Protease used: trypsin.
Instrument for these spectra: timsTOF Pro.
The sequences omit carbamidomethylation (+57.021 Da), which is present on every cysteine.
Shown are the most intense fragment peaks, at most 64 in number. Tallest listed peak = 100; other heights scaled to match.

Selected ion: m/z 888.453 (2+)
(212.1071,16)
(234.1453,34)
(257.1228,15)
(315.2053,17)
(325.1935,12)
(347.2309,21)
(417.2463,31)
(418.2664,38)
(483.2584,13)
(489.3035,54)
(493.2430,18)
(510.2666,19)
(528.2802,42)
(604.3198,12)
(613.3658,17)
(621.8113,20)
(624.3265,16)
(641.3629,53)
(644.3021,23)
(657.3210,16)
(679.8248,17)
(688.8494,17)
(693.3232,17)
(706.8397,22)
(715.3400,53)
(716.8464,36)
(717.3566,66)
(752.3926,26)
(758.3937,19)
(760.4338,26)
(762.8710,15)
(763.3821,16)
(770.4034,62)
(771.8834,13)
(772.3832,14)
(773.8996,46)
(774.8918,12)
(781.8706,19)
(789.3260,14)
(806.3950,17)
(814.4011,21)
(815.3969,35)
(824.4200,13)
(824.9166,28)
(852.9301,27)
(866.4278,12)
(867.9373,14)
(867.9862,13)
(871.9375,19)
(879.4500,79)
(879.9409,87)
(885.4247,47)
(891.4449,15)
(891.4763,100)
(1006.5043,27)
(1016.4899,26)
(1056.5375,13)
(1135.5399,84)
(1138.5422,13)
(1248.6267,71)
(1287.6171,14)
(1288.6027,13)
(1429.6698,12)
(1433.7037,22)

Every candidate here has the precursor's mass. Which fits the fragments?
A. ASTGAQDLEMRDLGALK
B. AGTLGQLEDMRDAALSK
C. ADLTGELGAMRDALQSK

The answer is B.

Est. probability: 99%
Fragment annotation:
212.11 → b3-H2O
234.15 → y2
325.19 → b4-H2O
347.23 → y3
418.27 → y4
489.30 → y5
510.27 → b6-H2O
528.28 → b6
604.32 → y6
613.37 → a7
624.33 → b7-NH3
641.36 → b7
644.30 → b12++
679.82 → b13++
688.85 → y12++
706.84 → b14-NH3++
715.34 → b14++
717.36 → y13++
752.39 → b8-H2O
760.43 → y7
762.87 → b15-H2O++
763.38 → b15-NH3++
770.40 → b8
771.88 → b15++
772.38 → b15++ iso1
773.90 → y14++
806.40 → b16-H2O++
815.40 → b16++
824.42 → y15++
852.93 → y16++
879.45 → precursor-H2O++
879.94 → precursor-NH3++
885.42 → b9
891.48 → y8
1006.50 → y9
1016.49 → b10
1135.54 → y10
1248.63 → y11
1287.62 → b12
1429.67 → b14
1433.70 → y13